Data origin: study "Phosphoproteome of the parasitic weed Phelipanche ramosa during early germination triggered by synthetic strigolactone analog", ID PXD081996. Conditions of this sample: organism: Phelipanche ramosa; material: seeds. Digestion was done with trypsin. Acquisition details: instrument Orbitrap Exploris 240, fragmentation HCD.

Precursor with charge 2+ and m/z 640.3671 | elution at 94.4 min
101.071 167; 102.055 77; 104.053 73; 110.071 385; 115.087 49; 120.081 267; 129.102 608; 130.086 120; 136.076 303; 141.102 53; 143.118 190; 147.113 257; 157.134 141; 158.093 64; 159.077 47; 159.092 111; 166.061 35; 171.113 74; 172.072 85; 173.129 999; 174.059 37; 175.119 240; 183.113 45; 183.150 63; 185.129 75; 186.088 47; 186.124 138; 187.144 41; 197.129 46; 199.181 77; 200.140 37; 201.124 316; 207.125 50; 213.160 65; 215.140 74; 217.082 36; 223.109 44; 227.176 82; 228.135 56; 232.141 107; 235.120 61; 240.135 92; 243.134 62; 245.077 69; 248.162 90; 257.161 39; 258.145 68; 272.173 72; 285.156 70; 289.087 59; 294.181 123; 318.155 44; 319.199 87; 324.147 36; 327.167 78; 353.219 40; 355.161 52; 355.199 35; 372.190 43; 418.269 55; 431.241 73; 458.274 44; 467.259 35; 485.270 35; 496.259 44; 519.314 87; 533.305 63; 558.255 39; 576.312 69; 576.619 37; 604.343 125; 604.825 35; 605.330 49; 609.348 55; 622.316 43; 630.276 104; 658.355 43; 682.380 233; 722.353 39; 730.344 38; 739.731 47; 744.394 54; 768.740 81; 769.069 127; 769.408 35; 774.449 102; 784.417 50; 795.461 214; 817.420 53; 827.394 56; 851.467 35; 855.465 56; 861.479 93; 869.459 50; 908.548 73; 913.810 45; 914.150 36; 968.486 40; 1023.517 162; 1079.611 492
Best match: TVGNLLYTVATK
Confidence in the match: 99%
Modifications: none
Monoisotopic mass: 1278.7184 Da
Intensity explained: 43%
Backbone bonds with an ion: 10 of 11
Measured neutral mass: 1278.720 Da
Order taken from the database: T1-V2
Assignments: y1-H2O 129.102; y1-NH3 130.086; imm. Y 136.076; y1 147.113; a2 173.129; b2-H2O 183.113; b2 201.124; b3-H2O 240.135; y2 248.162; b3 258.145; internal GNL 285.156; y3 319.199; b4-NH3 355.161; b4 372.190; y4 418.269; b5-H2O 467.259; b5 485.270; y5 519.314; y6 682.380; b7-NH3 744.394; y7 795.461; y8 908.548; y10 1079.611